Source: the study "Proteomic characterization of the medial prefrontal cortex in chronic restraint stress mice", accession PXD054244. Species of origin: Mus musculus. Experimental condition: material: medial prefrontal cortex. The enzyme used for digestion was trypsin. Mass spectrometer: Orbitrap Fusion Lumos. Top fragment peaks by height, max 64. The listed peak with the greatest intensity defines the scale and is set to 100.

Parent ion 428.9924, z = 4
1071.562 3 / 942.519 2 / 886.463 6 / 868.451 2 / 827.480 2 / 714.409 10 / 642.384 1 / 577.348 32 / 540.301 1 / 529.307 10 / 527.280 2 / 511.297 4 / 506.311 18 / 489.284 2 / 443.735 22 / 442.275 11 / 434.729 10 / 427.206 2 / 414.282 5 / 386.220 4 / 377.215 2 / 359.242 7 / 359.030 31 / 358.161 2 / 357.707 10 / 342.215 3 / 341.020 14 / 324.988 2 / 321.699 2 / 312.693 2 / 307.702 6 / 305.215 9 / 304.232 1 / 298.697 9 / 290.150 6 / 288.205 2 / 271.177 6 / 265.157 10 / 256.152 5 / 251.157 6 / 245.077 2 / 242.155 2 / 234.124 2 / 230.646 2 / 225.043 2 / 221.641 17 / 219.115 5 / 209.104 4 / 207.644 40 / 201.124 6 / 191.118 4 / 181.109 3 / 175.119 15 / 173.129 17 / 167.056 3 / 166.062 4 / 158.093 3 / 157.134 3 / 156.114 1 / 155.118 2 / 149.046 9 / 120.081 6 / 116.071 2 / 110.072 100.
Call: [TMTpro]-HSIEDIHAFAIR
Confidence: 99%
Mods: a TMTpro tag on the N-terminus
Elemental formula: C71[13C]7H122N20[15N]2O21
Precursor mass error: +4.3 ppm
Bond coverage: 11 of 11
Protein's organism: Mus musculus
Precursor neutral mass: 1711.940 Da
Matched peaks:
  110.072 immonium H
  120.081 immonium F
  158.093 y1-NH3
  173.129 int(SI-CO)
  175.119 y1
  181.109 int(HA-CO)
  191.118 int(AF-CO)
  201.124 int(SI)
  209.104 int(HA)
  219.115 int(AF)
  221.641 b1++
  245.077 int(ED)
  256.152 b2-H2O++
  265.157 b2++
  271.177 y2-NH3
  288.205 y2
  290.150 int(AFA)
  305.215 tag ion
  312.693 b3-H2O++
  321.699 b3++
  342.215 y3-NH3
  357.707 y6++
  358.161 int(IED)
  359.242 y3
  377.215 b4-H2O++
  386.220 b4++
  414.282 a1
  434.729 b5-H2O++
  442.275 b1
  443.735 b5++
  489.284 y4-NH3
  506.311 y4
  511.297 b2-H2O
  527.280 y9-H2O++
  529.307 b2
  577.348 y5
  714.409 y6
  868.451 b5-H2O
  886.463 b5
  942.519 y8
  1071.562 y9